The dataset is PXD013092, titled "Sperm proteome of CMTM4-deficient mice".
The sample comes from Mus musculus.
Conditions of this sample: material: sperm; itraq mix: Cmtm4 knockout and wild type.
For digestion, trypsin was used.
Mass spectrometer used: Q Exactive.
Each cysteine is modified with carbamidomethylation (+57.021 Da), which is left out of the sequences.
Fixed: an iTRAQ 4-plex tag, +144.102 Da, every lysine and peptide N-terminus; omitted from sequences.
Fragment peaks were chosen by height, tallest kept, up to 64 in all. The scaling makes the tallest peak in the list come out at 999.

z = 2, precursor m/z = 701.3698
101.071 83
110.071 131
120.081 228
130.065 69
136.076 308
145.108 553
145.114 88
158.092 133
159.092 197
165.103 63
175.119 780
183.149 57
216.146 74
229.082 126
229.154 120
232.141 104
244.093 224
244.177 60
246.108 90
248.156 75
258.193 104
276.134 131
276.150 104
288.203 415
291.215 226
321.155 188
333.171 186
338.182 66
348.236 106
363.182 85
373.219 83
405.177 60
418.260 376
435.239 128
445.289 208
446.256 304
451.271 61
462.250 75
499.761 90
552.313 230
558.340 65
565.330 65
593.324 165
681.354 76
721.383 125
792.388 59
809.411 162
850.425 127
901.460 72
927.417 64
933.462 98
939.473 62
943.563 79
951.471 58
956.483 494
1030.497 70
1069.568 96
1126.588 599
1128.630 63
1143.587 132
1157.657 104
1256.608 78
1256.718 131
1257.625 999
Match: MGIFQETLYR
Certainty: secure, 99%
Modified residues: only the fixed ones | Chemical formula: C61[13C]3H100N15[15N]O17S | Theoretical neutral mass: 1400.7244 Da | Precursor mass error: +0.5 ppm | Intensity explained: 55% | Source protein: Nucleotide sugar transporter SLC35B4 (Slc35b4, Q8CIA5) | Protein's organism: Mus musculus | Residues whose order the peaks leave open: none
Annotated peaks: y1 at 175.119 | y2 at 338.182 | y3 at 451.271 | y4 at 552.313 | y5 at 681.354 | y6 at 809.411 | y7 at 956.483 | y8 at 1069.568 | y9 at 1126.588 | b1 at 276.150 | b2 at 333.171 | b3 at 446.256 | b4 at 593.324 | b5 at 721.383 | b6 at 850.425 | b7 at 951.471 | y1-17 at 158.092 | y2-17 at 321.155 | y6-17 at 792.388 | b7-18 at 933.462 | a1 at 248.156 | a3 at 418.260 | a4 at 565.330 | FQ internal at 276.134 | FQE internal at 405.177 | imm. Q at 101.071 | imm. F at 120.081 | imm. Y at 136.076 | intact tag at 145.108